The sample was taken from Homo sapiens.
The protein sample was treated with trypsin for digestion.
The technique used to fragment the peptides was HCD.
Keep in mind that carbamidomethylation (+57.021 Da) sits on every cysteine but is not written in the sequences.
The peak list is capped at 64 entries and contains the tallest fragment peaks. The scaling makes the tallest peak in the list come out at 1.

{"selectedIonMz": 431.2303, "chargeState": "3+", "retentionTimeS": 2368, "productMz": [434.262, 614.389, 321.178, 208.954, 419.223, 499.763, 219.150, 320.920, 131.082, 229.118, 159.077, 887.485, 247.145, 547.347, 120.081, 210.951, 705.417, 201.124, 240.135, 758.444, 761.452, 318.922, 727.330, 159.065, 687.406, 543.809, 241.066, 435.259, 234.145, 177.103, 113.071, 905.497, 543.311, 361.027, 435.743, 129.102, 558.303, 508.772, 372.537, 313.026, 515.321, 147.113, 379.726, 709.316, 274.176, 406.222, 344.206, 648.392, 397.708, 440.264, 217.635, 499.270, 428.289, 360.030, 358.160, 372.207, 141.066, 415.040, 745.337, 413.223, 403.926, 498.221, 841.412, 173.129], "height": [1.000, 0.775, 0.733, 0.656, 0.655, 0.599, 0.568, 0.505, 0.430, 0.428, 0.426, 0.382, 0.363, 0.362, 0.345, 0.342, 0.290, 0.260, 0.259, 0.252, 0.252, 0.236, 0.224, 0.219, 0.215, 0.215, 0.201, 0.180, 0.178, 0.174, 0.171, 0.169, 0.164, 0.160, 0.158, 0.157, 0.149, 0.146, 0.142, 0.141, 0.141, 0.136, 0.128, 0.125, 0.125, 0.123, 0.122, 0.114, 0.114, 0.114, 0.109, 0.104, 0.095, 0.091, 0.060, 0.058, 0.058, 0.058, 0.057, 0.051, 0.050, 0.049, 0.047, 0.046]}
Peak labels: y1 = 147.113, y2 = 234.145, y3 = 321.178, y4 = 434.262, y4^2+ = 217.635, y5 = 547.347, y5^2+ = 274.176, y6 = 648.392, y7 = 705.417, y9 = 905.497, b2 = 159.077, b8 = 745.337, y1-18 = 129.102, y7-18 = 687.406, y7-18^2+ = 344.206, y8-18 = 758.444, y8-18^2+ = 379.726, y9-18 = 887.485, y10-18^2+ = 508.772, y11-18^2+ = 558.303, b2-18 = 141.066, b3-18 = 240.135, b5-18 = 498.221, b8-18 = 727.330, a2 = 131.082, internal VQ(deam)E = 358.160
Likeliest peptide: GTVQ(deam)EAGTLLSSK, 0.99
Formula: C54H94N14O22 | Calculated mass: 1290.6667 Da | Mass error: +1.8 ppm | Explained intensity: 41% | Bond coverage: 9 of 12 | Organism: Homo sapiens | Neutral mass: 1290.669 Da